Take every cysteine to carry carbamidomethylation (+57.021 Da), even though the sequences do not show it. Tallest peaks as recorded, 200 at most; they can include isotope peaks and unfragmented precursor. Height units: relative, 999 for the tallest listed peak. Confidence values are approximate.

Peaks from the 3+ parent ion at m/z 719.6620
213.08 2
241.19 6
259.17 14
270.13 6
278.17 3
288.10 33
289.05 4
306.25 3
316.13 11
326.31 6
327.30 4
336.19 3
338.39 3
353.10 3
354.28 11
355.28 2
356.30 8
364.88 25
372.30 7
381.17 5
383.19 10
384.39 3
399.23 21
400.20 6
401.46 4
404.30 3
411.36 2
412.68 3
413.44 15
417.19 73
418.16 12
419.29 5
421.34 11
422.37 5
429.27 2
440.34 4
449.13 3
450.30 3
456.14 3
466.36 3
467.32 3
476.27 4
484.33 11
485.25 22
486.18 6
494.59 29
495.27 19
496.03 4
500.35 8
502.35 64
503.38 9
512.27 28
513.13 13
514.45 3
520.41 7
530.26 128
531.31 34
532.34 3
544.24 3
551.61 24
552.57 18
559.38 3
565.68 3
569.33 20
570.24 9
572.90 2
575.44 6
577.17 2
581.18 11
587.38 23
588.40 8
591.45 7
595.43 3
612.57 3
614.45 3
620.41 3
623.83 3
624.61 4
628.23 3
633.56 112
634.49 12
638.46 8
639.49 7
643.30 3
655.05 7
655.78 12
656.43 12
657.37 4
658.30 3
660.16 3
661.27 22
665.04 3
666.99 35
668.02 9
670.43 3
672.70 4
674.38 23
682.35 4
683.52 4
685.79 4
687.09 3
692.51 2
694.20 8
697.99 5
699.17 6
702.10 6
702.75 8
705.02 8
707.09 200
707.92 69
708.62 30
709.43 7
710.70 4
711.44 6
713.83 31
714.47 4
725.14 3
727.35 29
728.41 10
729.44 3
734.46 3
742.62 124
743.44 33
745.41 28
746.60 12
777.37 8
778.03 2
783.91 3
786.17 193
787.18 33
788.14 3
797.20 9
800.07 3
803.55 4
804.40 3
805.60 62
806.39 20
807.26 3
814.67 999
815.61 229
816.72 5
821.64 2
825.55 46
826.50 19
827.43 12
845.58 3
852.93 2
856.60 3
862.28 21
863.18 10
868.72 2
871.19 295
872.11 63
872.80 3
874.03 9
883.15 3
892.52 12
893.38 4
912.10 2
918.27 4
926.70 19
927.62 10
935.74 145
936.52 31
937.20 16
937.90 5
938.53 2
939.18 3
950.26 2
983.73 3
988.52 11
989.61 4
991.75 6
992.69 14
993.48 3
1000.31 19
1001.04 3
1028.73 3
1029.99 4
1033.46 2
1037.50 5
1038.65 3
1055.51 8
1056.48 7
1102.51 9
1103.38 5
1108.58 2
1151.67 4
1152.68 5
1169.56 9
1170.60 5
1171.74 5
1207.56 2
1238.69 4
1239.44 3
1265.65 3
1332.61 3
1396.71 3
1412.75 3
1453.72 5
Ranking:
1. TGEEIGSAFYNYPHAVMDR - secure
Elemental formula: C95H137N25O31S; Theoretical neutral mass: 2155.9633 Da; Mass error: +0.4 ppm; Explained intensity: 63%; Bond coverage: 9 of 18; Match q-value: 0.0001; Observed mass: 2155.964 Da; Residues whose order the peaks leave open: T1-E3, Y10-Y12, H14-R19
What each peak is: b3 (288.10), y6^2 (364.88), b4-H2O (399.23), b4-H2O+i (400.20), b4 (417.19), b4+i (418.16), b5-H2O (512.27), b5 (530.26), b5+i (531.31), b6-H2O (569.33), b6-H2O+i (570.24), b6 (587.38), b6+i (588.40), y10^2 (633.56), b7 (674.38), y11^2 (707.09), precursor-H2O^3 (713.83), b8-H2O (727.35), b8-H2O+i (728.41), y12^2 (742.62), b8 (745.41), b8+i (746.60), y13^2 (786.17), y14-H2O^2 (805.60), y14^2 (814.67), y7 (825.55), y7+i (826.50), y15^2 (871.19), y16^2 (935.74)

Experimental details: Biological source: Eubacterium limosum. Recorded for this sample: strain: ATCC 8486; genome: CP019962.1; material: cells; treatment: gamma-butyrobetaine as growth substrate; dose: 50 mM; medium: defined anaerobic low salt medium. Proteins were cut into peptides with trypsin. Instrument of acquisition: Orbitrap Fusion. The fragment scans are low resolution (about ±0.5 m/z).